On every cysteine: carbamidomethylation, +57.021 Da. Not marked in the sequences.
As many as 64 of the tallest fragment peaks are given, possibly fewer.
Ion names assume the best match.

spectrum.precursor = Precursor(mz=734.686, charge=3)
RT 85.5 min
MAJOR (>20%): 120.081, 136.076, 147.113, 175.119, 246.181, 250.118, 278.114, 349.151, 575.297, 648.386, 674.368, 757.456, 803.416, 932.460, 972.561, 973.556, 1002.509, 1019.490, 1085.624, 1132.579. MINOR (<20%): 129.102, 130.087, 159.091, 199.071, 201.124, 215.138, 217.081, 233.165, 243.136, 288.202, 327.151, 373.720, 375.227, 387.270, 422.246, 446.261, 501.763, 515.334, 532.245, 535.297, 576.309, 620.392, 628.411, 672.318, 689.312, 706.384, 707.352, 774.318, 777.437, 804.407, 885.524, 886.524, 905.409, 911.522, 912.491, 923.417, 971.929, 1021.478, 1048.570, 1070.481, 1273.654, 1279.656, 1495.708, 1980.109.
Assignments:
- 120.081: imm(F)
- 129.102: y1-18
- 130.087: y1-17
- 136.076: imm(Y)
- 147.113: y1
- 199.071: int. SE-18
- 201.124: int. SL
- 217.081: int. SE
- 246.181: y2
- 250.118: a2
- 278.114: b2
- 349.151: b3
- 375.227: y3
- 446.261: y4
- 575.297: y5
- 674.368: y6
- 803.416: y7
- 905.409: b9-18
- 923.417: b9
- 932.460: y8
- 1019.490: y9
- 1070.481: b10
- 1132.579: y10
- 1279.656: y11
- 1495.708: y13
Best hit: NYASASLSEFLSEEVEAEVK
ID confidence: high
Mods: none
Chemical formula: C96H148N22O37
Theoretical neutral mass: 2201.0376 Da
Protein: Nucleolar protein 58 (Nop58, Q6DFW4)
Residues whose order the peaks leave open: N1-Y2, S4-L7, S8-E9

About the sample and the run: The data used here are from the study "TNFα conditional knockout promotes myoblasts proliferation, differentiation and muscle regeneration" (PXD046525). organism=Mus musculus. Experimental condition: material: primary myoblasts; genotype: floxed control (Tnf flox); time: 2 days differentiation; extract: nuclear protein fraction. Peptides were produced with trypsin as the protease. Instrument: Orbitrap Exploris 480 (fragmentation by HCD).